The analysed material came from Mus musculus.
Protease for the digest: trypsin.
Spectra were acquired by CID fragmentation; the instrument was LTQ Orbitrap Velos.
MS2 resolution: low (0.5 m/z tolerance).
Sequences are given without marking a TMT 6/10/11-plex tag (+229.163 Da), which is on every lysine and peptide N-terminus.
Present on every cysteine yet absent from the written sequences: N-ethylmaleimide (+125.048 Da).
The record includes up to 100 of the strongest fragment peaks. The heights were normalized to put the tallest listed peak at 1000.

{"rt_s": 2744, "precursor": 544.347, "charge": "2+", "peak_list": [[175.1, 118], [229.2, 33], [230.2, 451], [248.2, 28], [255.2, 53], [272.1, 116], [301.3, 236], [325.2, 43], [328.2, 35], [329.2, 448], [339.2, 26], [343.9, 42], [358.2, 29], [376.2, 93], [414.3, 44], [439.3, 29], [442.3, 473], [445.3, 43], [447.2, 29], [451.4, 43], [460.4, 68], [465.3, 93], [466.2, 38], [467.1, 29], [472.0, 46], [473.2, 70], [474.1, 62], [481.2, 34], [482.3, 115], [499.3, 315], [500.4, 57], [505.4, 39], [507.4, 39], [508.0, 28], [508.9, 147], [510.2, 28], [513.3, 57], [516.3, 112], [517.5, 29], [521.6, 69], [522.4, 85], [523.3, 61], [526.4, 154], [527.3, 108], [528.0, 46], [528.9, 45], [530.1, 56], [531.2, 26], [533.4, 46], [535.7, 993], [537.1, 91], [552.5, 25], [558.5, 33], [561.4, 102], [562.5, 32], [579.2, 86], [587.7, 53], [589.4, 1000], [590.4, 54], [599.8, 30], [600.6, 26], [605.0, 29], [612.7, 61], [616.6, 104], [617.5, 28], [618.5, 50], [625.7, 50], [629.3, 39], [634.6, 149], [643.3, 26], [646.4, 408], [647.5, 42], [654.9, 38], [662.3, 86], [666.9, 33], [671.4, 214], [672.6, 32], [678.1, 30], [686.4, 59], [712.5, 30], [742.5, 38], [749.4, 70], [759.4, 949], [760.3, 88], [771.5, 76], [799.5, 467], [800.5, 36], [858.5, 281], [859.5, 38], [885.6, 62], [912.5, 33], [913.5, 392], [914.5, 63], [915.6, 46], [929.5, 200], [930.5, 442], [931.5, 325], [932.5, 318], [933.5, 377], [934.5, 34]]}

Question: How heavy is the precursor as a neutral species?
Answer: With 1.00728 as the proton mass, (m/z − 1.00728) × 2 = 1086.679 Da.

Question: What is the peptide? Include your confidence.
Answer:
1) VLFPINR	very high, 99%

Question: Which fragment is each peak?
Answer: 175.1 y1; 272.1 y2-NH3; 301.3 a1; 329.2 b1; 414.3 a2; 442.3 b2; 482.3 y4-NH3; 499.3 y4; 500.4 y4 iso1; 535.7 precursor-H2O++; 561.4 a3; 589.4 b3; 590.4 b3 iso1; 629.3 y5-NH3; 646.4 y5; 647.5 y5 iso1; 686.4 b4; 742.5 y6-NH3; 759.4 y6; 760.3 y6 iso1; 799.5 b5; 800.5 b5 iso1; 913.5 b6; 914.5 b6 iso1

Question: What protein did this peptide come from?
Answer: 3'-5' exoribonuclease HELZ2 (Helz2, E9QAM5), residues 1987 to 1993 (other genes whose proteins hold it: 1).

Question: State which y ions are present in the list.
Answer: y1, y4, y5 and y6.

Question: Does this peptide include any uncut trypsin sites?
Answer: No site was missed.

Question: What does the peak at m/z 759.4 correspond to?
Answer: m/z 759.4: y6, the last 6 residues (LFPINR), charge 1+.